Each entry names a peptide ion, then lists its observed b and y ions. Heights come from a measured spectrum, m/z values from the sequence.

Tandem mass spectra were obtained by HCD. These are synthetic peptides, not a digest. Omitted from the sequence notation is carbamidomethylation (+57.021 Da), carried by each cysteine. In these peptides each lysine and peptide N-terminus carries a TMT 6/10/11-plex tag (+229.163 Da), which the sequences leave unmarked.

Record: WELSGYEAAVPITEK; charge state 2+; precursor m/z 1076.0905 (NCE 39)
• 376.276:4299 = y1
• 416.250:2900 = b1
• 505.318:1600 = y2
• 545.292:6298 = b2
• 606.366:3501 = y3
• 658.376:2900 = b3
• 719.450:300 = y4
• 745.408:1899 = b4
• 802.430:1999 = b5
• 816.503:9999 = y5
• 915.571:1200 = y6
• 965.493:1600 = b6
• 986.608:500 = y7
• 1057.646:600 = y8
• 1094.536:2500 = b7
• 1165.573:2600 = b8
• 1186.688:300 = y9
• 1236.610:3501 = b9
• 1335.678:1899 = b10
• 1349.751:100 = y10
• 1406.773:200 = y11
• 1493.805:200 = y12
• 1606.889:100 = y13

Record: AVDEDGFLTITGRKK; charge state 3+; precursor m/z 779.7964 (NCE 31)
• 301.207:2600 = b1
• 376.276:2500 = y1
• 400.276:1100 = b2
• 515.303:3601 = b3
• 524.356:300 = y5²⁺
• 631.421:500 = y7²⁺
• 644.345:700 = b4
• 687.964:500 = y8²⁺
• 733.534:300 = y2
• 759.372:4699 = b5
• 790.008:9999 = y10²⁺
• 802.928:300 = b13²⁺
• 816.394:400 = b6
• 847.522:1300 = y11²⁺
• 912.043:3601 = y12²⁺
• 963.462:500 = b7
• 969.557:1500 = y13²⁺
• 1019.091:1700 = y14²⁺
• 1047.704:400 = y5

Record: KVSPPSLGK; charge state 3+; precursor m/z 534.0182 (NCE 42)
• 294.218:2099 = b1²⁺
• 343.752:1800 = b2²⁺
• 365.737:700 = y5²⁺
• 376.276:9999 = y1
• 387.268:4299 = b3²⁺
• 414.263:1200 = y6²⁺
• 433.297:3701 = y2
• 435.794:400 = b4²⁺
• 527.837:1200 = b6²⁺
• 546.381:1400 = y3
• 587.428:1800 = b1
• 612.889:200 = b8²⁺
• 633.413:1899 = y4
• 686.497:800 = b2
• 730.466:3300 = y5
• 773.529:900 = b3
• 827.519:2400 = y6
• 914.551:500 = y7
• 1013.619:300 = y8
• 1054.666:200 = b6

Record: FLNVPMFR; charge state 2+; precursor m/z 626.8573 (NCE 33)
• 175.119:5898 = y1
• 377.239:3701 = b1
• 490.323:2199 = b2
• 550.281:3798 = y4
• 604.366:6601 = b3
• 649.349:1300 = y5
• 703.434:9999 = b4
• 763.392:3000 = y6
• 876.476:4299 = y7
• 931.527:3601 = b6
• 1078.596:1500 = b7